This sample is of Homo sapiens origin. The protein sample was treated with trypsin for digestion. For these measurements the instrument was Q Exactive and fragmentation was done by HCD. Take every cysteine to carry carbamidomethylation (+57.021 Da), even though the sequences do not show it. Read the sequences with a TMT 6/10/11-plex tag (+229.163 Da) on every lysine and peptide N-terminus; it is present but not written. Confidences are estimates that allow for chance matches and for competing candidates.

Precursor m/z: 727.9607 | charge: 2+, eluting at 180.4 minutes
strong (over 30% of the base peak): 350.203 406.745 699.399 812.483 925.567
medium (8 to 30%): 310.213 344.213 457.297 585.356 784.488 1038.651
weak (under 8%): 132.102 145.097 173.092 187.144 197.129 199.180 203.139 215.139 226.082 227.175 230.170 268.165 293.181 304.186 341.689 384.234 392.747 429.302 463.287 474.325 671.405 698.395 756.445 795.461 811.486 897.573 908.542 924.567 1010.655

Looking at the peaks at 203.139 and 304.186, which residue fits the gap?
Difference 101.047, in line with threonine (T) (residue mass 101.048).

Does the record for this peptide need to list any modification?
None.

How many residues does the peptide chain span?
11 residues long.

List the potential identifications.
  NLQNLLILTAI 99%

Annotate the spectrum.
m/z 812.48: b5
m/z 699.40: b4
m/z 925.57: b6
m/z 585.36: b3
m/z 457.30: b2
m/z 1038.65: b7
m/z 784.49: a5
m/z 344.21: b1
m/z 145.10: internal TA-28
m/z 173.09: internal TA
m/z 197.13: internal LT-18
m/z 199.18: internal LL-28
m/z 897.57: a6
m/z 203.14: y2
m/z 230.17: whole tag
m/z 227.18: internal LL
m/z 215.14: internal LT
m/z 671.41: a4
m/z 132.10: y1
m/z 908.54: b6-17
m/z 795.46: b5-17
m/z 429.30: a2
m/z 1010.66: a7
m/z 187.14: internal LT-28
m/z 304.19: y3

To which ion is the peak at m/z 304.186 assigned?
The peak at m/z 304.186 belongs to y3, i.e. the last 3 residues (TAI), charge 1+.

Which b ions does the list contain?
b1, b2, b3, b4, b5, b6 and b7.